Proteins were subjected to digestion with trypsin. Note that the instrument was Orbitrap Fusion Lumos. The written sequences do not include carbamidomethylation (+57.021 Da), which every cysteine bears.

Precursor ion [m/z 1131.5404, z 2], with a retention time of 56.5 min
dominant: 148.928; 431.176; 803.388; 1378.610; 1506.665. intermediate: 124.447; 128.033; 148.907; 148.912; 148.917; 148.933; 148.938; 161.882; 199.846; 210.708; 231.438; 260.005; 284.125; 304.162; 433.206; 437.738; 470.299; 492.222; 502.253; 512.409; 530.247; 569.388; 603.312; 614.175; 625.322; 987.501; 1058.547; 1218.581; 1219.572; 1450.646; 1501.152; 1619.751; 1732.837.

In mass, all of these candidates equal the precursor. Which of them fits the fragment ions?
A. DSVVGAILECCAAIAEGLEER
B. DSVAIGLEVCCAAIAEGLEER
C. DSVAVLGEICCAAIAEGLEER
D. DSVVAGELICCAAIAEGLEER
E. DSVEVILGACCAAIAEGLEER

E; DSVEVILGACCAAIAEGLEER. The counts of b and y ions that match are 8 for A, 8 for B, 8 for C, 8 for D and 12 for E.

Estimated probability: 99%
Ions assigned:
284.125: b3-H2O
304.162: y2
431.176: b4
433.206: y3
502.253: a5
530.247: b5
603.312: y5
625.322: b6-H2O
803.388: y7
1058.547: y10
1218.581: y11
1378.610: y12
1506.665: y14
1619.751: y15
1732.837: y16